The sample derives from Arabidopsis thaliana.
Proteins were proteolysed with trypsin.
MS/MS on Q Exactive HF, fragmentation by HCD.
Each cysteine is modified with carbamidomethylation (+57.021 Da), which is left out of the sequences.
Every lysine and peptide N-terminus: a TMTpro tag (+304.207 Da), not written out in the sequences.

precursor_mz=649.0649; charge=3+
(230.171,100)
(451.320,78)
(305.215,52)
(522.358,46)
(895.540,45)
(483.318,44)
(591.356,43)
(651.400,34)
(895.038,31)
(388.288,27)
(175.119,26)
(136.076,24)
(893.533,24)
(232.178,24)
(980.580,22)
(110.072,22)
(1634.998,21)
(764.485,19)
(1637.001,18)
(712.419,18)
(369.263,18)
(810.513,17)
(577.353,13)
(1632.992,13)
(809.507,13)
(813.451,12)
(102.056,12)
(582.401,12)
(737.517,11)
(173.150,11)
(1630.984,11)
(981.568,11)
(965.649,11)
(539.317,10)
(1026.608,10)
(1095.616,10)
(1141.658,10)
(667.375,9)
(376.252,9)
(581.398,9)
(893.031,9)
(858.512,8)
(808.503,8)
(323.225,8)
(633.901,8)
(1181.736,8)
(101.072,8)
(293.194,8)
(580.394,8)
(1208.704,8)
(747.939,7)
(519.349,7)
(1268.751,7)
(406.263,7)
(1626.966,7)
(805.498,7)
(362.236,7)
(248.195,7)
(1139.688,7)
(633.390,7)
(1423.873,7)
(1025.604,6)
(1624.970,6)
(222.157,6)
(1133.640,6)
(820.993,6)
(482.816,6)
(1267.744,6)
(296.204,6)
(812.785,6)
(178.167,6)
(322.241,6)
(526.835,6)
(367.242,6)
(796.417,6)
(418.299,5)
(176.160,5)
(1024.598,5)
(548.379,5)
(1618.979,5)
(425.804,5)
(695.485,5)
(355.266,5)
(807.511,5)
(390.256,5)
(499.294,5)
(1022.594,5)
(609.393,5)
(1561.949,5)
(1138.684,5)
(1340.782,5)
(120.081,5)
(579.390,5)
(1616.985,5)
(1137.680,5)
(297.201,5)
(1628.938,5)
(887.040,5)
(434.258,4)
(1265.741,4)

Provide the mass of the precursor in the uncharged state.
1944.173 Da; that is (m/z − 1.00728) times 3.

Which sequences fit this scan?
- KIDSEIEAK (confident)

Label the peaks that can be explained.
102.06	imm. E
305.22	cleaved tag
369.26	b1(2+)
425.80	b2(2+)
451.32	y1
483.32	b3(2+)
522.36	y2
526.84	b4(2+)
591.36	b5(2+)
633.39	y3-18
651.40	y3
712.42	b7(2+)
737.52	b1
747.94	b8(2+)
764.49	y4
893.53	y5